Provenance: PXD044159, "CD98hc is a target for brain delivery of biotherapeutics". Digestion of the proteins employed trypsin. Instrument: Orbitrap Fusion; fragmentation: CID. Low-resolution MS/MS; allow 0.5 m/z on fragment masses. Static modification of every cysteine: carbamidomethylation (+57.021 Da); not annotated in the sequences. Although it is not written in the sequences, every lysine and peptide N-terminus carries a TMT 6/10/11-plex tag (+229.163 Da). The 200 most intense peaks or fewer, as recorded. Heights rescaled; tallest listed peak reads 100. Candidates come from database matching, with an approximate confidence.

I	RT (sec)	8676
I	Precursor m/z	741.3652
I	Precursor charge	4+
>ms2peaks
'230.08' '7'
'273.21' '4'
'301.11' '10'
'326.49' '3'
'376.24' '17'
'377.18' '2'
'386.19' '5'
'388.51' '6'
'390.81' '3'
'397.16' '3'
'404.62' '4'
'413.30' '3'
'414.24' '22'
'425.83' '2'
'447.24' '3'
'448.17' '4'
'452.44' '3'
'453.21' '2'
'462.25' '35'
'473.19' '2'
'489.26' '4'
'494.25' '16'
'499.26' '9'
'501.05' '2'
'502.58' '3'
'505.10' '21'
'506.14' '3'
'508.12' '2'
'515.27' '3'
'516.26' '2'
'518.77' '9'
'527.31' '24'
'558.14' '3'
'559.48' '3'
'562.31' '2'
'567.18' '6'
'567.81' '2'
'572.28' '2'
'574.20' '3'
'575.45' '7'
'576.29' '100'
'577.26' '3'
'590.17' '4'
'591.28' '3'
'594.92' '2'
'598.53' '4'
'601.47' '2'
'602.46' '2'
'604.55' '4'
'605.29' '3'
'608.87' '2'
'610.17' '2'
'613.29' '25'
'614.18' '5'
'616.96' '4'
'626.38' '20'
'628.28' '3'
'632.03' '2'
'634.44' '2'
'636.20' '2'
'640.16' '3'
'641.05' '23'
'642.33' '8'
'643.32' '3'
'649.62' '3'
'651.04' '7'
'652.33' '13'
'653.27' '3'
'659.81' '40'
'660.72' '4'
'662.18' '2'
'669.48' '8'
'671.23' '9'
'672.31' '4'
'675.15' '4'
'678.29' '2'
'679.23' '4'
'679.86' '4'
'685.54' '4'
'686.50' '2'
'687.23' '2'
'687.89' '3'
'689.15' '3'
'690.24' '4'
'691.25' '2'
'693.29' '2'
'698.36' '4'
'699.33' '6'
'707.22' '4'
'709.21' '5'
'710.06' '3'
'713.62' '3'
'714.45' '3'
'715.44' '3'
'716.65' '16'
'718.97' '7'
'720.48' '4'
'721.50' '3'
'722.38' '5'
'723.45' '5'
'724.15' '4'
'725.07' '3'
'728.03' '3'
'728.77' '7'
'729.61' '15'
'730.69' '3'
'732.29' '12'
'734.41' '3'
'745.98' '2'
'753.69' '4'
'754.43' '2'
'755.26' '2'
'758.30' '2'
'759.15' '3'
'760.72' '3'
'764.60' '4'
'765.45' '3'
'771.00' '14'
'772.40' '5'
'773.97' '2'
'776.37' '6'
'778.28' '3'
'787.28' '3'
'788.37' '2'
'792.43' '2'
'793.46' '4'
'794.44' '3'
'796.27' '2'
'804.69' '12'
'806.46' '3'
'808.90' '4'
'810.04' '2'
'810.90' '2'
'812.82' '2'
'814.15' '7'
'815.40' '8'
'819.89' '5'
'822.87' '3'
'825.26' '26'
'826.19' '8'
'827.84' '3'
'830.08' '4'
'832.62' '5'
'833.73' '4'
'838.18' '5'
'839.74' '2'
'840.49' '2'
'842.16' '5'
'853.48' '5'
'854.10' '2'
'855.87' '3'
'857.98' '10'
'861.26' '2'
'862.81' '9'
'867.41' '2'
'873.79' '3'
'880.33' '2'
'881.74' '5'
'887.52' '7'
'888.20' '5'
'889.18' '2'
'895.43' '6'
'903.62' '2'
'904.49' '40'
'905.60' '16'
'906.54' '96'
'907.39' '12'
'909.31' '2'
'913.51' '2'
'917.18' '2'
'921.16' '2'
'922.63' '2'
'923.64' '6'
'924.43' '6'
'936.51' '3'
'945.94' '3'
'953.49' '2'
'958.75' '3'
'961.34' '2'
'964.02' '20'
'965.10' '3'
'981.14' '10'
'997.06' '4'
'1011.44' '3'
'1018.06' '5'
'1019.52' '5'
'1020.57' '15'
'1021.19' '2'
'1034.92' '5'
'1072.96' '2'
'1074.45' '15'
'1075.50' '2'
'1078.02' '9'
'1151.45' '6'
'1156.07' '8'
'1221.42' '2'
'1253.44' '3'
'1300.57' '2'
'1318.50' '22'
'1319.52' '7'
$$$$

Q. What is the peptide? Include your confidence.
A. DYYHDLDPEEARDWLYFEK (prob. 0.99)

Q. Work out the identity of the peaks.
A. [(376.24, "y1"), (377.18, "y1 M+1"), (462.25, "b5^2+"), (505.10, "y2"), (506.14, "y2 M+1"), (518.77, "b6^2+"), (576.29, "b7^2+"), (652.33, "y3"), (671.23, "b3"), (672.31, "b3 M+1"), (716.65, "b15^3+"), (771.00, "b16^3+"), (815.40, "y4"), (857.98, "y11^2+"), (906.54, "y12^2+"), (964.02, "y13^2+"), (1020.57, "y14^2+"), (1074.45, "b15^2+"), (1078.02, "y15^2+"), (1151.45, "b7"), (1156.07, "b16^2+")]

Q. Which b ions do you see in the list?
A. b3, b5, b6, b7, b15 and b16.

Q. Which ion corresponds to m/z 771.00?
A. Peak m/z 771.00 -> b16^3+: the first 16 residues (DYYHDLDPEEARDWLY), charge 3+.

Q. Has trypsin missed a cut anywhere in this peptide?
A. The sequence shows 1: after R12.

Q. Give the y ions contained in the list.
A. y1, y2, y3, y4, y11, y12, y13, y14 and y15.